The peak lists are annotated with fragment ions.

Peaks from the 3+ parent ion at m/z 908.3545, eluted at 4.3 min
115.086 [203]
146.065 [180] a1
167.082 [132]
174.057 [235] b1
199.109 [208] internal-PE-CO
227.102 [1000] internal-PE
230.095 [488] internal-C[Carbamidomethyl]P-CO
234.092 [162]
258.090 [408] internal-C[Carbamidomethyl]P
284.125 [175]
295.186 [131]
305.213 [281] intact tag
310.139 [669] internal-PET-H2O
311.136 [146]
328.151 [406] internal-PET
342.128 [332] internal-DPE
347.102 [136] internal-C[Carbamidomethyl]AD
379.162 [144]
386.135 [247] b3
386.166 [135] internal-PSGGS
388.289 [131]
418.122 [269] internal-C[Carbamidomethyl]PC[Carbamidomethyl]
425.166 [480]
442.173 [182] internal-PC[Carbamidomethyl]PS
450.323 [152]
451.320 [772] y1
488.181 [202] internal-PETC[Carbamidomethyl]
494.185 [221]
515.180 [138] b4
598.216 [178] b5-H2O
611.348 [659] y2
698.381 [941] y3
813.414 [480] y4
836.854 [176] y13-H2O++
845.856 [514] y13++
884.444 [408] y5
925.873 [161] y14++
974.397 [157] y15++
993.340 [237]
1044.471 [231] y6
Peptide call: [Acetyl]-MDPETC[Carbamidomethyl]PC[Carbamidomethyl]PSGGSC[Carbamidomethyl]TC[Carbamidomethyl]ADSC[Carbamidomethyl]K[TMTpro] (confidence 0.99)
Modified residues: acetylation on the N-terminus, carbamidomethylation on C6, carbamidomethylation on C8, carbamidomethylation on C14, carbamidomethylation on C16, carbamidomethylation on C20 and a TMTpro tag on K21
Monoisotopic mass: 2722.0432 Da
Error: -0.6 ppm
Intensity explained: 82%
Cleavages seen: 12 of 20
From protein: Metallothionein-3 (MT3, P25713)
Residues: 1-21
Taxon: Homo sapiens

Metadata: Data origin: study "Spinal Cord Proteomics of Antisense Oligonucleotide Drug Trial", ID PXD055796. The sample under study is from Homo sapiens. Urea lysis, LysC/trypsin digestion, HLB desalting, TMT labelling with a pooled internal standard per batch, high-pH reversed-phase offline fractionation, nano C18 180-min gradient, data-dependent HCD MS/MS on Orbitrap Astral. Conditions of this sample: run type: fraction series; material: spinal cord tissue; extract: high-pH reversed-phase peptide fraction; fraction: 23. The digesting enzyme was trypsin. Spectra were recorded on Orbitrap Astral using HCD fragmentation.